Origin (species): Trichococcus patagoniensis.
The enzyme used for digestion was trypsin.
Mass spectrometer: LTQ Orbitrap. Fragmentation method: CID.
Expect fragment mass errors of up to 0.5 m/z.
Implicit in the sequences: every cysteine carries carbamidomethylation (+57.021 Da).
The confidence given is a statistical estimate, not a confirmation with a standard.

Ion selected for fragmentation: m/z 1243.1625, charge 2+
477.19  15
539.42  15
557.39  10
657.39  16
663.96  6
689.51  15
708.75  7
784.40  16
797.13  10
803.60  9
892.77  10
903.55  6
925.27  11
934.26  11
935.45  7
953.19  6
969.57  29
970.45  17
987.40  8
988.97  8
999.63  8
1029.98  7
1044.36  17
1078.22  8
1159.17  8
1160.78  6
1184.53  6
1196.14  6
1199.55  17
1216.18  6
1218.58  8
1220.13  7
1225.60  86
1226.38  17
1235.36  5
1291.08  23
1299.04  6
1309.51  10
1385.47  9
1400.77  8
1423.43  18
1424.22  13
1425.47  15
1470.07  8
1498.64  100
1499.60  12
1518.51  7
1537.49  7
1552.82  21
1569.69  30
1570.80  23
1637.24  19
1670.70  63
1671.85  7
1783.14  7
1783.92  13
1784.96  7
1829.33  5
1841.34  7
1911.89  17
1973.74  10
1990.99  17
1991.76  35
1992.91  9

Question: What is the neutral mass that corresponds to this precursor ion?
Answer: 2484.310 Da. Working: subtract the proton mass 1.00728 from the m/z, then multiply by 2.

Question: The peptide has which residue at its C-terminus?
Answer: The residue is arginine (R).

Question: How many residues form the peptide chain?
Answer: Number of residues: 24.

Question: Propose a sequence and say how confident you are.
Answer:
- QAMKDAGLTAPEIDEIILVGGSTR (almost certain)

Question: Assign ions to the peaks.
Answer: 477.19 -> y5 | 663.96 -> b13++ | 689.51 -> y7 | 784.40 -> y8-H2O | 797.13 -> b8-H2O | 892.77 -> y17++ | 987.40 -> b10 | 1044.36 -> y10 | 1078.22 -> y21++ | 1309.51 -> b13-NH3 | 1423.43 -> b14-H2O | 1498.64 -> y14 | 1499.60 -> y14 iso1 | 1552.82 -> y15-NH3 or b15-H2O | 1569.69 -> y15 | 1570.80 -> y15 iso1 | 1670.70 -> y16 | 1671.85 -> y16 iso1 | 1783.92 -> y17 | 1784.96 -> y17 iso1 | 1911.89 -> y19 | 1990.99 -> b19-H2O | 1991.76 -> b19-NH3 | 1992.91 -> b19-NH3 iso1

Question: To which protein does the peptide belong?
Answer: Chaperone protein DnaK (dnaK, A0A2T5ILN3), residues 293 to 316.

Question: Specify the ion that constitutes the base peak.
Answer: Assignment for m/z 1498.64: y14, i.e. the last 14 residues (PEIDEIILVGGSTR), charge 1+.